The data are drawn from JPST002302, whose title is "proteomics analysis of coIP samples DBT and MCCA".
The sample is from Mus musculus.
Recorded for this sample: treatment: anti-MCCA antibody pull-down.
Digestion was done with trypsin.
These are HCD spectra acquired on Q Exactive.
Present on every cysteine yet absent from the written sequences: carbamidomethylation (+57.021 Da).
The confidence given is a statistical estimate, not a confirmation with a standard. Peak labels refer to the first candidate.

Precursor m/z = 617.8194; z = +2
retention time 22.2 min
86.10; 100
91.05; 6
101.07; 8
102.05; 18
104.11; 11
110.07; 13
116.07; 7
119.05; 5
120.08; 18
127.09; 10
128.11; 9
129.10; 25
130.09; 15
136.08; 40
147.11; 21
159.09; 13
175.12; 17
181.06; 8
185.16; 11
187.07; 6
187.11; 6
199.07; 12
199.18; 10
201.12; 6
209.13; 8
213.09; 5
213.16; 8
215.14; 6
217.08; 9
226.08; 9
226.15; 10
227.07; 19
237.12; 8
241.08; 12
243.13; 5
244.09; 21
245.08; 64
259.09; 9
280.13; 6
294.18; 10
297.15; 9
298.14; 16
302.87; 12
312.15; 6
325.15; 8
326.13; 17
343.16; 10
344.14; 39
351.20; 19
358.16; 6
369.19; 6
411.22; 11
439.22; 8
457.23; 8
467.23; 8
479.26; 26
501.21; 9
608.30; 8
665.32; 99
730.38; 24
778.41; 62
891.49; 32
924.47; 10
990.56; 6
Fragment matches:
- y1 +K, 147.11
- y2 +F, 294.18
- y3 +G, 351.20
- y5 +GA, 479.26
- y6 +E, 608.30
- y7 +G, 665.32
- y8 +I, 778.41
- y9 +L, 891.49
- y10 +V, 990.56
- b2 +EN[Deamidated], 245.08
- b3 +V, 344.14
- b4 +L, 457.23
- y1-H2O, 129.10
- y1-NH3, 130.09
- b2-H2O, 227.07
- b3-H2O, 326.13
- b4-H2O, 439.22
- a1, 102.05
- a2, 217.08
- int VL-CO, 185.16
- int GE, 187.07
- int VL, 213.16
- int GEG-H2O, 226.08
- int GEG, 244.09
- immonium L/I, 86.10
- immonium F, 120.08
Candidate: EN[Deamidated]VLIGEGAGFK (prob. 0.98)
Modified residues: deamidation on N2 | Calculated mass: 1233.6241 Da | Error: +0.1 ppm | Matched intensity: 64% | Bonds covered: 9 of 11